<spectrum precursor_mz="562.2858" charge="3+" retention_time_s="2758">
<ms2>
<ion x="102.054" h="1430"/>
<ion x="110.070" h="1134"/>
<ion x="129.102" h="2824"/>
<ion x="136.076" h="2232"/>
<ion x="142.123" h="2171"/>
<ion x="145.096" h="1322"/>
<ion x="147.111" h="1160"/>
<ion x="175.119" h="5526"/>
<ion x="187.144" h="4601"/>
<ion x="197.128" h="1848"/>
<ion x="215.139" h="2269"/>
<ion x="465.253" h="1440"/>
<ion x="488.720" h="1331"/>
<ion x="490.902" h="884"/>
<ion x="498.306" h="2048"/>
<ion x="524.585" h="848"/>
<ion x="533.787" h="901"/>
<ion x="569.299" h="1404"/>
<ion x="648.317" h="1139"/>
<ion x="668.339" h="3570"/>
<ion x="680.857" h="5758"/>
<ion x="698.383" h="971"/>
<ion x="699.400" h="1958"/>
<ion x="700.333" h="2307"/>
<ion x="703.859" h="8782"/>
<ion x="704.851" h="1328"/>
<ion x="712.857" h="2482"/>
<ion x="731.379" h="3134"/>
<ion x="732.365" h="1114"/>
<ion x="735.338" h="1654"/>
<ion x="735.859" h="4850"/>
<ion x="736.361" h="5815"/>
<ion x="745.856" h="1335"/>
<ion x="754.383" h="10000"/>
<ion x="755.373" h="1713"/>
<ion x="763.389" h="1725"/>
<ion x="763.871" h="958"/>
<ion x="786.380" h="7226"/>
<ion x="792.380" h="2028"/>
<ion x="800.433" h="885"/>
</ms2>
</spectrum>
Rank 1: ITAS[Formyl]M[Oxidation]AHNREELLR, fairly high
Mass error: -0.4 ppm | Share of listed intensity explained: 61% | Backbone bonds with an ion: 7 of 13 | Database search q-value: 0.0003 | From protein: Band 3 anion transport protein (Slc4a1, P04919) | Protein's organism: Mus musculus | Observed mass: 1683.836 Da
Identified fragments: y13-CH4SO(2+) (754.383) | y12-CH4SO(2+) (703.859) | y13(2+) (786.380) | y12(2+) M+1 (736.361) | y1 (175.119) | y12(2+) (735.859) | a2 (187.144) | y11-CH4SO(2+) (668.339) | y11(2+) (700.333) | b2 (215.139) | b2-H2O (197.128) | y7(2+) (465.253) | E immonium (102.054) | y9(2+) (569.299) | H immonium (110.070) | y8(2+) (533.787) | y12(3+) (490.902) | y13(3+) (524.585)

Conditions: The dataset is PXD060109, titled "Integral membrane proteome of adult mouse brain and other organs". The sample was sourced from Mus musculus. Experimental condition: genotype: wild type; material: heart; extract: integral membrane fraction (carbonate-extracted); time: adult. The protease here was trypsin.